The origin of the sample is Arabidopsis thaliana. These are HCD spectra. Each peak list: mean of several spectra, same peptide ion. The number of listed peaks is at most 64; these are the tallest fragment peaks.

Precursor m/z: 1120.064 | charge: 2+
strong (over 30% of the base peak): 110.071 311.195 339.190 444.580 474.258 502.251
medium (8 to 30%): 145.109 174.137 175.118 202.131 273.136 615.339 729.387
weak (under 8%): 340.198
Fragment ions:
ion	m/z
y(1)	175.118
b(1)	202.131
b(2)	339.190
b(3)	502.251
b(4)	615.339
b(5)	729.387
a(1)	174.137
a(2)	311.195
a(3)	474.258
Imm-H	110.071
cleaved tag	145.109
b(2) isotope	340.198
Ranked matches:
- (itraq4)-GHYLNATAGTC(cam)EEMIK(itraq4)R | probable
Modified residues: an iTRAQ 4-plex tag on the N-terminus, carbamidomethylation on C11 and an iTRAQ 4-plex tag on K16 | Monoisotopic mass: 2238.1129 Da | Share of listed intensity explained: 74% | Cleavages seen: 6 of 16 | Order not fixed by the main ion series: A6-K16